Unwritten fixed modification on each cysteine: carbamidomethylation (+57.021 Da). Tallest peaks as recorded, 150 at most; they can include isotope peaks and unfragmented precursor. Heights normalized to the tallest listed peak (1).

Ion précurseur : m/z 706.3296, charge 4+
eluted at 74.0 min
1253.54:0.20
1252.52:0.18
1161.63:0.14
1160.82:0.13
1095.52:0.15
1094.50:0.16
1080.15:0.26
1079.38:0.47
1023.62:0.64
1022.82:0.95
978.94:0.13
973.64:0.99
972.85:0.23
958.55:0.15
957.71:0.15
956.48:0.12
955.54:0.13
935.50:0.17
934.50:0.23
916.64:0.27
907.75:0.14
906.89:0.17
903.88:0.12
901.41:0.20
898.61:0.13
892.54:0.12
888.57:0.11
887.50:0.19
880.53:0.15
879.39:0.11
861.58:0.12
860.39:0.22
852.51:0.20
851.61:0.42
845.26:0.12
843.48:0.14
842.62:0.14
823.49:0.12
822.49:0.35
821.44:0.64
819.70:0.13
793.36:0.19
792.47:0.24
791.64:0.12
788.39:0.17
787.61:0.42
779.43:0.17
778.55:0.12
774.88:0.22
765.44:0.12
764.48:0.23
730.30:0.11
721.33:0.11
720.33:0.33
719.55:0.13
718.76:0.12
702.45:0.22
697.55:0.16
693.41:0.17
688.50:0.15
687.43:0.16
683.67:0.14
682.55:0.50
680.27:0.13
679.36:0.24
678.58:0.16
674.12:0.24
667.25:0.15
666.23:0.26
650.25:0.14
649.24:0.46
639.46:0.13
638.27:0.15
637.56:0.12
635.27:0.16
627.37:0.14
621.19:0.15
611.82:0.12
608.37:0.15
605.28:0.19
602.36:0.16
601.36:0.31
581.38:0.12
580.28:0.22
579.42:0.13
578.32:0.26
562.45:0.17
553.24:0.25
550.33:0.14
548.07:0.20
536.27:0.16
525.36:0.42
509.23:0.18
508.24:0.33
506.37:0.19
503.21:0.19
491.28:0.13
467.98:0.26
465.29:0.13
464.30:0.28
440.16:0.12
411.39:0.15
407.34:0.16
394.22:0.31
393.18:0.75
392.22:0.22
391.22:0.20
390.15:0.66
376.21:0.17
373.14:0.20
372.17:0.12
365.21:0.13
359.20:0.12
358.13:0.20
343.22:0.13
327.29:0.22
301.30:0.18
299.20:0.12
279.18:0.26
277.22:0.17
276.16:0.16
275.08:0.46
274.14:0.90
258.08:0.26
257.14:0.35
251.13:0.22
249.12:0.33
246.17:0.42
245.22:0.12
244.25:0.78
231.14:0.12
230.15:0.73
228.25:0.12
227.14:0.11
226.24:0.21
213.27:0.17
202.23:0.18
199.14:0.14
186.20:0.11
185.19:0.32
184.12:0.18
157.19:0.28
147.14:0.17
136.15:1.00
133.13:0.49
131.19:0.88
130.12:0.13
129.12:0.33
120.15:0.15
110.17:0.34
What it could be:
- ICNDYIVNEQHAISACLGYHGYPK (confident)
PTMs: only the fixed ones
Molecular formula: C124H184N34O38S2
Calculated mass: 2821.2952 Da
Error: -2.1 ppm
Matched intensity: 30%
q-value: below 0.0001
Measured neutral mass: 2821.289 Da
Residues whose order the peaks leave open: I1-C2, N3-D4, V7-E9, H11-I13, S14-A15
Interpreted peaks:
m/z 110.17: imm H
m/z 129.12: y(1)-H2O
m/z 136.15: imm Y
m/z 147.14: y(1)
m/z 244.25: y(2)
m/z 246.17: a(2)
m/z 274.14: b(2)
m/z 407.34: y(3)
m/z 464.30: y(4)
m/z 503.21: b(4)
m/z 525.36: y(14)+++
m/z 601.36: y(5)
m/z 602.36: y(5) iso1
m/z 649.24: y(17)+++ or b(5)-NH3
m/z 666.23: b(5)
m/z 764.48: y(6)
m/z 765.44: y(6) iso1
m/z 779.43: b(6)
m/z 787.61: y(14)++
m/z 821.44: y(7)
m/z 822.49: y(7) iso1
m/z 851.61: y(15)++
m/z 934.50: y(8)
m/z 935.50: y(8) iso1
m/z 1022.82: y(18)++
m/z 1079.38: y(19)++
m/z 1094.50: y(9)
m/z 1160.82: y(20)++
m/z 1252.52: y(11)

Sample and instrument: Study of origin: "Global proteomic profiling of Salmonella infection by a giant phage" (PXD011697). Experimental condition: organism: Salmonella enterica serovar Typhimurium; material: cells; medium: M9CA medium with glucose. The peptides result from digestion with trypsin. The measurements were made on Orbitrap Fusion Lumos. Fragment m/z values are accurate only to about 0.5.